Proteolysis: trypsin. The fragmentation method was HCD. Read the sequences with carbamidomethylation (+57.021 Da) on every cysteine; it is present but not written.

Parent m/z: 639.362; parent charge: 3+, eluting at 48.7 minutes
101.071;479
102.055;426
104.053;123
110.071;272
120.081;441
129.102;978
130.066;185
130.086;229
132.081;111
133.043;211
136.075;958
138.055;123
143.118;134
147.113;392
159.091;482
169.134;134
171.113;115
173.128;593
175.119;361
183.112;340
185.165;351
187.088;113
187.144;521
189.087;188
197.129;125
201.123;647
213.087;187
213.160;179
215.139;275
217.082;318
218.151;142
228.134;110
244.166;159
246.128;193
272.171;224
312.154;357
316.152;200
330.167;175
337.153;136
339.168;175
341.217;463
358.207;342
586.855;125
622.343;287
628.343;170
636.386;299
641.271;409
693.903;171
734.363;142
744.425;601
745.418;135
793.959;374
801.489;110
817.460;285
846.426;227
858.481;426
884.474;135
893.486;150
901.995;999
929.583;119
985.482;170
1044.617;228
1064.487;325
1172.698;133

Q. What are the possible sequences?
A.
  ISEVTDVKN(+0.98)KLQTQLAK [98%]

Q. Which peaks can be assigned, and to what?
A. y16^2 902.00; y1-H2O 129.10; b2 201.12; y13^2 744.43; a2 173.13; immonium Q 101.07; y15^2 858.48; immonium E 102.06; y1 147.11; y14^2 793.96; b3-H2O 312.15; b2-H2O 183.11; y11^2 636.39; y1-NH3 130.09; y9 1044.62; internal SEV 316.15; b3 330.17; y12^2 693.90; y16-NH3^2 893.49; y2 218.15; y10 1172.70; y10^2 586.86; y8 929.58; y7 801.49

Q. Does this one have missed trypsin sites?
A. Yes, 2; the enzyme did not cut after K8 and K10.

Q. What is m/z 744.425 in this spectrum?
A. The identity of the m/z 744.425 peak is y13^2: the last 13 residues (TDVKNKLQTQLAK), charge 2+.

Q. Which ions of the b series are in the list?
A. b2 and b3.

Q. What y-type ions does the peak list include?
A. y1, y2, y7, y8, y9, y10, y11, y12, y13, y14, y15 and y16.